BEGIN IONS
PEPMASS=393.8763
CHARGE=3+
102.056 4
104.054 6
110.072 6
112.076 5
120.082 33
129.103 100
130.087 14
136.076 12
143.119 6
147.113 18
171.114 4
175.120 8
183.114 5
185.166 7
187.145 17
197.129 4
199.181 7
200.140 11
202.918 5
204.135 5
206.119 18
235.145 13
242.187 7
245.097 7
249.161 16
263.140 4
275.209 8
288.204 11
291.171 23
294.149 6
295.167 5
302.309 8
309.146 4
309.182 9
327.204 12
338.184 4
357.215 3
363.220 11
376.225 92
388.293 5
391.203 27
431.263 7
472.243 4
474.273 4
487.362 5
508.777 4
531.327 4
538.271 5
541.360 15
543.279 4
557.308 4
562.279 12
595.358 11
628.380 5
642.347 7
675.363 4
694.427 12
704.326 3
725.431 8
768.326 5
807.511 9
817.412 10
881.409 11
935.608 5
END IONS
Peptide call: VAKLDDFPM[Oxidation]K
P(correct): 99%
PTMs: oxidation on M9
Molecular formula: C53H86N12O16S
Error: +5.5 ppm
Matched intensity: 37%
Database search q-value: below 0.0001
Source protein: Protein-arginine deiminase (PADI6, A0AAA9TGP5)
Position in protein: 376-385
Taxon: Bos taurus
Neutral mass: 1178.607 Da
Matched peaks: imm M (104.054), imm F (120.082), y1-18 (129.103), y1-17 (130.087), a2 (143.119), y1 (147.113), b2 (171.114), y2 (294.149), y3-64 (327.204), y3 (391.203), y4-64 (474.273), y4 (538.271), b6 (642.347), y6-64 (704.326), y6 (768.326), y7-64 (817.412), y7 (881.409)

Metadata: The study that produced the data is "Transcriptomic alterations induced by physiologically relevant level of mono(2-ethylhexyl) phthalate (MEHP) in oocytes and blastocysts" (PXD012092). Sample organism: Bos taurus. Protease for the digest: trypsin. Data acquired on Q Exactive.